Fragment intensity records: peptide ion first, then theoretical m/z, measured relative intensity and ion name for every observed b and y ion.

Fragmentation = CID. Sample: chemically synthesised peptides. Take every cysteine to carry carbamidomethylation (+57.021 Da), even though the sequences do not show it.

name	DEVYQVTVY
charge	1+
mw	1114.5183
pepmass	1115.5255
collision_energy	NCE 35
idx	Product m/z	height	Annotation
1	344.145	1.5	b3
2	382.197	0.1	y3
3	481.266	0.6	y4
4	507.209	1.1	b4
5	609.324	1.2	y5
6	635.267	2.3	b5
7	734.336	16.9	b6
8	772.388	1.2	y6
9	835.383	12.0	b7
10	871.456	1.3	y7
11	934.452	100.0	b8
12	1000.499	0.1	y8

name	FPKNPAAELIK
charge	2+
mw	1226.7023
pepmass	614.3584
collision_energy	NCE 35
idx	Product m/z	height	Annotation
1	245.128	5.8	b2
2	260.197	2.7	y2
3	287.184	0.1	y5++
4	328.182	0.2	b6++
5	363.700	0.4	b7++
6	371.229	1.1	y7++
7	373.223	17.3	b3
8	373.281	17.3	y3
9	428.222	3.5	b8++
10	428.250	3.5	y8++
11	484.764	9.6	b9++
12	487.266	16.4	b4
13	492.298	100.0	y9++
14	502.324	2.6	y4
15	540.824	51.7	y10++
16	541.306	51.7	b10++
17	573.361	2.7	y5
18	584.319	0.9	b5
19	644.398	2.8	y6
20	655.356	1.3	b6
21	726.393	2.6	b7
22	741.451	78.1	y7
23	855.436	61.4	b8
24	855.493	61.4	y8
25	968.520	10.9	b9
26	983.588	20.1	y9
27	1080.641	1.7	y10
28	1081.604	14.1	b10

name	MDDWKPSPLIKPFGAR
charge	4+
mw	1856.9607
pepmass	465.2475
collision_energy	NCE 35
idx	Product m/z	height	Annotation
1	175.119	1.0	y1
2	246.156	0.4	y2
3	247.075	11.7	b2
4	274.153	5.4	y5++
5	301.192	0.3	y8+++
6	303.178	1.3	y3
7	333.543	14.5	y9+++
8	338.200	2.6	y6++
9	338.642	2.6	b5++
10	362.102	8.4	b3
11	387.168	1.2	b6++
12	394.742	16.7	y7++
13	394.905	16.7	y11+++
14	430.684	3.0	b7++
15	437.603	6.4	y12+++
16	437.897	6.0	b11+++
17	450.246	3.4	y4
18	451.285	5.2	y8++
19	470.248	0.4	b12+++
20	479.210	0.3	b8++
21	499.629	78.8	y13+++
22	499.811	78.8	y9++
23	519.271	0.5	b13+++
24	535.752	0.6	b9++
25	537.972	100.0	y14+++
26	538.278	100.0	b14+++
27	543.327	2.5	y10++
28	547.299	8.5	y5
29	548.181	6.7	b4
30	561.957	0.2	b15+++
31	591.853	29.7	y11++
32	592.294	29.7	b10++
33	655.901	3.4	y12++
34	656.342	3.4	b11++
35	675.394	1.4	y6
36	676.276	1.1	b5
37	748.940	0.3	y13++
38	773.329	0.3	b6
39	778.403	0.1	b13++
40	788.478	0.5	y7
41	806.454	0.1	y14++
42	806.913	0.1	b14++
43	842.432	0.6	b15++
44	860.361	1.3	b7
45	863.967	0.1	y15++
46	901.562	0.1	y8
47	1070.498	0.2	b9
48	1183.582	0.7	b10

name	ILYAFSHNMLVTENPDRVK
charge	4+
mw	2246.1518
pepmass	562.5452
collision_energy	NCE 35
idx	Product m/z	height	Annotation
1	173.108	1.3	y4+++
2	201.645	3.9	y3++
3	227.175	100.0	b2
4	243.473	1.1	y6+++
5	246.181	1.6	y2
6	259.158	0.7	y4++
7	286.487	1.8	y7+++
8	307.685	3.8	y5++
9	353.193	3.5	y9+++
10	364.706	13.3	y6++
11	390.239	17.3	b3
12	390.887	8.4	y10+++
13	402.282	7.6	y3
14	416.721	5.0	b7++
15	429.227	3.3	y7++
16	434.568	3.6	y11+++
17	461.276	11.9	b4
18	473.743	4.3	b8++
19	479.751	28.7	y8++
20	517.309	4.9	y4
21	518.268	15.6	y13+++
22	529.285	72.8	y9++
23	539.263	18.8	b9++
24	547.279	64.9	y14+++
25	585.828	37.2	y10++
26	608.344	9.2	b5
27	614.362	22.8	y5
28	645.339	9.7	b11++
29	651.348	4.6	y11++
30	695.376	4.7	b6
31	708.369	7.8	y12++
32	728.405	10.2	y6
33	760.384	3.0	b13++
34	776.899	12.2	y13++
35	817.406	0.7	b14++
36	832.435	1.5	b7
37	857.448	3.2	y7
38	893.949	22.7	y15++
39	923.446	1.2	b16++
40	929.467	5.5	y16++
41	946.478	5.6	b8
42	958.495	2.6	y8
43	1057.564	0.2	y9
44	1077.519	4.6	b9
45	1190.603	1.7	b10
46	1289.671	0.8	b11
47	1390.719	0.2	b12
48	1519.761	0.1	b13

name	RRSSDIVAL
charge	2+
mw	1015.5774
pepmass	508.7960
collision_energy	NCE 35
idx	Product m/z	height	Annotation
1	203.139	6.1	y2
2	244.140	1.8	b4++
3	301.654	100.0	b5++
4	313.210	2.6	b2
5	358.196	24.9	b6++
6	400.242	1.5	b3
7	407.730	47.8	b7++
8	415.292	4.0	y4
9	430.745	1.0	y8++
10	443.249	60.1	b8++
11	487.274	3.8	b4
12	530.318	0.3	y5
13	602.300	11.0	b5
14	617.350	0.1	y6
15	704.383	0.1	y7
16	715.385	3.3	b6
17	814.453	3.8	b7
18	860.484	0.8	y8
19	885.490	1.4	b8

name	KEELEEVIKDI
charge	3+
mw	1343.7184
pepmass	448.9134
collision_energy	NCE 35
idx	Product m/z	height	Annotation
1	129.576	1.3	b2++
2	132.102	1.2	y1
3	188.116	0.1	y3++
4	194.097	0.1	b3++
5	244.658	9.9	y4++
6	247.129	6.9	y2
7	250.639	0.5	b4++
8	258.145	1.0	b2
9	294.192	21.9	y5++
10	315.161	16.4	b5++
11	358.713	12.1	y6++
12	375.224	29.8	y3
13	387.187	4.5	b3
14	423.234	3.3	y7++
15	429.216	42.4	b7++
16	479.776	0.9	y8++
17	488.308	100.0	y4
18	500.271	20.9	b4
19	544.298	1.1	y9++
20	549.806	15.6	b9++
21	587.376	28.6	y5
22	607.319	40.8	b10++
23	629.314	29.2	b5
24	716.419	14.5	y6
25	758.357	52.5	b6
26	845.461	0.1	y7
27	857.425	8.8	b7
28	970.509	3.3	b8

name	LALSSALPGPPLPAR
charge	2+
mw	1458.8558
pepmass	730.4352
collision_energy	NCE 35
idx	Product m/z	height	Annotation
1	246.156	0.2	y2
2	298.213	0.5	b3
3	343.209	6.3	y3
4	385.245	0.8	b4
5	402.740	0.2	y8++
6	456.293	0.3	y4
7	459.282	0.4	y9++
8	472.277	1.7	b5
9	538.317	0.1	y11++
10	543.314	13.8	b6
11	553.346	0.2	y5
12	581.833	0.9	y12++
13	638.375	18.7	y13++
14	650.398	5.3	y6
15	656.398	34.2	b7
16	673.893	0.3	y14++
17	707.420	3.0	y7
18	753.451	1.1	b8
19	804.473	100.0	y8
20	810.472	3.1	b9
21	907.525	0.2	b10
22	917.557	13.3	y9
23	988.594	4.2	y10
24	1004.578	0.2	b11
25	1075.626	3.4	y11
26	1117.662	8.6	b12
27	1162.658	2.9	y12
28	1214.714	0.1	b13
29	1275.742	0.2	y13
30	1285.751	1.6	b14
31	1346.779	0.1	y14

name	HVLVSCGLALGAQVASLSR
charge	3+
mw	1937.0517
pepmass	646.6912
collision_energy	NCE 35
idx	Product m/z	height	Annotation
1	188.121	0.4	y3++
2	225.147	2.2	b4++
3	237.135	3.2	b2
4	262.151	15.7	y2
5	267.156	0.6	y5++
6	316.690	2.4	y6++
7	348.679	2.1	b6++
8	350.219	5.8	b3
9	375.235	11.9	y3
10	377.189	2.5	b7++
11	380.719	2.8	y7++
12	416.238	3.0	y8++
13	433.731	6.7	b8++
14	449.287	7.8	b4
15	462.267	67.9	y4
16	469.250	10.1	b9++
17	501.291	16.4	y10++
18	525.792	34.8	b10++
19	533.304	43.6	y5
20	536.319	4.4	b5
21	536.809	4.4	y11++
22	554.303	28.7	b11++
23	589.821	23.2	b12++
24	593.351	10.0	y12++
25	632.373	32.0	y6
26	653.850	1.7	b13++
27	696.350	5.4	b6
28	701.877	3.8	y14++
29	703.385	56.2	b14++
30	738.903	100.0	b15++
31	745.393	2.3	y15++
32	753.371	10.8	b7
33	760.431	13.7	y7
34	831.468	17.9	y8
35	838.961	55.0	b17++
36	851.469	2.5	y17++
37	866.455	4.7	b8
38	882.477	44.8	b18++
39	888.490	28.6	y9
40	937.492	18.8	b9
41	1001.574	4.2	y10
42	1050.576	5.3	b10
43	1072.611	1.2	y11
44	1107.598	2.3	b11
45	1178.635	2.8	b12

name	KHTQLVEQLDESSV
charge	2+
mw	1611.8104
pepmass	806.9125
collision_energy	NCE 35
idx	Product m/z	height	Annotation
1	266.161	6.6	b2
2	292.150	4.9	y3
3	367.209	6.3	b3
4	421.193	8.1	y4
5	482.764	2.0	b8++
6	495.267	8.0	b4
7	536.220	13.2	y5
8	539.306	6.0	b9++
9	596.820	35.0	b10++
10	608.352	22.9	b5
11	649.304	21.3	y6
12	661.341	66.7	b11++
13	704.857	81.2	b12++
14	707.420	92.4	b6
15	748.373	100.0	b13++
16	777.362	32.8	y7
17	836.462	54.1	b7
18	906.405	42.2	y8
19	964.521	40.9	b8
20	1005.474	17.4	y9
21	1077.605	63.6	b9
22	1118.558	11.7	y10
23	1192.632	45.8	b10
24	1246.616	9.7	y11
25	1321.675	23.1	b11
26	1347.664	10.0	y12
27	1408.707	3.2	b12
28	1484.723	1.8	y13
29	1495.739	0.5	b13

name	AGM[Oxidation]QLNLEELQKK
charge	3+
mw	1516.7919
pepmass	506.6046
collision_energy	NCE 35
idx	Product m/z	height	Annotation
1	147.113	0.5	y1
2	202.137	0.1	y3++
3	258.679	2.0	y4++
4	275.208	1.3	y2
5	276.101	4.9	b3
6	323.200	3.4	y5++
7	387.721	2.3	y6++
8	403.266	1.7	y3
9	404.160	3.3	b4
10	444.263	6.1	y7++
11	501.285	4.4	y8++
12	516.350	2.7	y4
13	517.244	2.6	b5
14	557.827	26.1	y9++
15	621.856	100.0	y10++
16	631.287	3.7	b6
17	645.393	7.4	y5
18	686.350	2.5	b12++
19	695.374	42.1	y11++
20	723.885	55.3	y12++
21	744.371	1.6	b7
22	774.436	6.0	y6
23	873.413	1.3	b8
24	887.520	1.4	y7
25	1001.563	0.9	y8
26	1002.456	1.1	b9
27	1114.647	0.4	y9
28	1115.540	0.5	b10
29	1243.599	0.3	b11